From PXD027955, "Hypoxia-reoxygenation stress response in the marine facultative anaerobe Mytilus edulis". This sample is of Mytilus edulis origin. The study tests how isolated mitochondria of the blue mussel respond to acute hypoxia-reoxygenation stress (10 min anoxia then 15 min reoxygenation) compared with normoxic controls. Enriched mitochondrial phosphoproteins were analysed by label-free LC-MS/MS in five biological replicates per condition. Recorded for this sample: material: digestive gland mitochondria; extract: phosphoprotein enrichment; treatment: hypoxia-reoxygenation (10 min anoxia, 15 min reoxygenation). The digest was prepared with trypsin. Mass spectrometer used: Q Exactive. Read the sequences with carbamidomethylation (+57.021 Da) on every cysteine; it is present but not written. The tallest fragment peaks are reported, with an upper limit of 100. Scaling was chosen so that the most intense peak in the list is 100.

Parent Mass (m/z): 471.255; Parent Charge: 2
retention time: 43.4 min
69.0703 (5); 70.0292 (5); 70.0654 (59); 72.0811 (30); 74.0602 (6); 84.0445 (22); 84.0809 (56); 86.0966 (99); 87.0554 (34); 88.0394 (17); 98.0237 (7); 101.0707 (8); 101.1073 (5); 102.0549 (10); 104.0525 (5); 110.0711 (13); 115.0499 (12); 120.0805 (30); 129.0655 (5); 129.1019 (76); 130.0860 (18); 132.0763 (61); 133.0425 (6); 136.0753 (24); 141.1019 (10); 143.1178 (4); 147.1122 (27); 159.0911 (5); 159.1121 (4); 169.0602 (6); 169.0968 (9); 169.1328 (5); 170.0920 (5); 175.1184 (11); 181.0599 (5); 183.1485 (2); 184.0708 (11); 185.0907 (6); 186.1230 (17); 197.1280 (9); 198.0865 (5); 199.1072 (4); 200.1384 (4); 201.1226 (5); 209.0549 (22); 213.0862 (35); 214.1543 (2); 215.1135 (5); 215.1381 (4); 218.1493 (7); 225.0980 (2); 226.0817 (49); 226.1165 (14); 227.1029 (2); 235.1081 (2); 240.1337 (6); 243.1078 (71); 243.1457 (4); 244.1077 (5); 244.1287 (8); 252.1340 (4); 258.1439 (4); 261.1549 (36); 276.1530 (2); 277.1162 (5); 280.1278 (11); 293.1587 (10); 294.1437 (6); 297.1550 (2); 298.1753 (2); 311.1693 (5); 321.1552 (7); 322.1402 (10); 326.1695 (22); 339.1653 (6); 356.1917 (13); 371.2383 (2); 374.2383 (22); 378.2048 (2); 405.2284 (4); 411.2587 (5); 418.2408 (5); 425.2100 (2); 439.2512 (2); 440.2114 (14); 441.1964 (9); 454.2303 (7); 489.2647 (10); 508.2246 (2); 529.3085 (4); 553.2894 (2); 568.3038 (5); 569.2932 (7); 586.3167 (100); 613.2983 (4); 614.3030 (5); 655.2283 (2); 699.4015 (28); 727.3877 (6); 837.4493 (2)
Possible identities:
1. NQLPDINK 99%
Mods: none
Measured neutral mass: 940.495 Da
Order not fixed by the main ion series: N1-Q2
Fragment assignments:
m/z 147.1122: y1 +K
m/z 261.1549: y2 +N
m/z 374.2383: y3 +I
m/z 489.2647: y4 +D
m/z 586.3167: y5 +P
m/z 699.4015: y6 +L
m/z 243.1078: b2 +NQ
m/z 356.1917: b3 +L
m/z 129.1019: y1-H2O
m/z 130.0860: y1-NH3
m/z 243.1457: y2-H2O
m/z 244.1287: y2-NH3
m/z 568.3038: y5-H2O
m/z 569.2932: y5-NH3
m/z 405.2284: y7-H2O++
m/z 225.0980: b2-H2O
m/z 226.0817: b2-NH3
m/z 339.1653: b3-NH3
m/z 87.0554: a1
m/z 215.1135: a2
m/z 185.0907: int. PD-CO
m/z 213.0862: int. PD
m/z 326.1695: int. LPD
m/z 439.2512: int. LPDI
m/z 440.2114: int. PDIN
m/z 454.2303: int. QLPD
m/z 70.0654: imm P
m/z 84.0445: imm Q-NH3
m/z 84.0809: imm K-NH3
m/z 86.0966: imm L/I
m/z 88.0394: imm D
m/z 101.0707: imm Q
m/z 101.1073: imm K